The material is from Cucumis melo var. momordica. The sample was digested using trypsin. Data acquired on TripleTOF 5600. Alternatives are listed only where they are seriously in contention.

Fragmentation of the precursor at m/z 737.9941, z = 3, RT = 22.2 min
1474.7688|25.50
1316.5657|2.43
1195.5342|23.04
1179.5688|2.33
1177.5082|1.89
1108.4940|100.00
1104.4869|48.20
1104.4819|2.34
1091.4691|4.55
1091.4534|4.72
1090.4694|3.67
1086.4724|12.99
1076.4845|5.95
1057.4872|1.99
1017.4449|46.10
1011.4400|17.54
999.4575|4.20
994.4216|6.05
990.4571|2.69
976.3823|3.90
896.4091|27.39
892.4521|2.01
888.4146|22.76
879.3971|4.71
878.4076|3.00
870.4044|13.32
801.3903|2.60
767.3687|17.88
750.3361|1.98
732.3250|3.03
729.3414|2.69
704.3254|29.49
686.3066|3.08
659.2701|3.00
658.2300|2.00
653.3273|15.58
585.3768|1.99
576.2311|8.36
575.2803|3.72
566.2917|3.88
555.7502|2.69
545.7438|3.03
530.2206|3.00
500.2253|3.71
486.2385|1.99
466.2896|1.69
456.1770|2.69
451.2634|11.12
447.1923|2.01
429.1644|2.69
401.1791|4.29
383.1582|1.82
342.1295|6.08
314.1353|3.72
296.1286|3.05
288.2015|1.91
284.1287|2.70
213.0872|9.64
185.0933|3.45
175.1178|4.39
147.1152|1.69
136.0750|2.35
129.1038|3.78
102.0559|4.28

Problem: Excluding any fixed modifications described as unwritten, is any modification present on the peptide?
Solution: No modification to report.

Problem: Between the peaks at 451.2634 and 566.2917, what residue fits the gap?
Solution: The gap equals 115.0283 and corresponds to aspartate (D), which has a residue mass of 115.0269.

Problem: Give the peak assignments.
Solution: 1108.4940 y9, 1017.4449 b9, 704.3254 b6, 896.4091 y7, 1195.5342 y10, 888.4146 b8, 767.3687 y6, 1011.4400 y8, 653.3273 y5, 870.4044 b8-H2O, 1086.4724 b10-H2O, 451.2634 y3, 213.0872 internal PD, 576.2311 internal PGEYE, 342.1295 internal PDE, 994.4216 y8-NH3, 1076.4845 a10, 879.3971 y7-NH3, 1091.4691 y9-NH3, 175.1178 y1, 102.0559 Imm-E, 999.4575 b9-H2O, 566.2917 y4, 314.1353 internal EPS, 575.2803 b5, 500.2253 b9-H2O 2+, 1090.4694 y9-H2O, 185.0933 internal PS, 686.3066 b6-H2O, 545.7438 y9-H2O 2+, 732.3250 p-NH3 3+, 878.4076 y7-H2O, 429.1644 internal ESPD, 801.3903 b7, 1316.5657 b12, 136.0750 Imm-Y, 1104.4819 b10, 658.2300 internal PDENSD, 750.3361 y6-NH3, 288.2015 y2, 1177.5082 y10-H2O

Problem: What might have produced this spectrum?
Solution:
- KPGEYEPSESPDENSDYLR, 99%

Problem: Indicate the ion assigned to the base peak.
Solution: The annotation at m/z 1108.4940 is y9, which stands for the last 9 residues (PDENSDYLR), charge 1+.

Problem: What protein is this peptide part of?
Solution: Phospholipase D (E5676_scaffold655G001730, A0A5D3E0E7), residues 628 to 646.

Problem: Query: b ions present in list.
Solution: b5, b6, b7, b8, b9, b10 and b12.

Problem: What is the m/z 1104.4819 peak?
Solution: The signal at m/z 1104.4819 is annotated b10: the first 10 residues (KPGEYEPSES), charge 1+.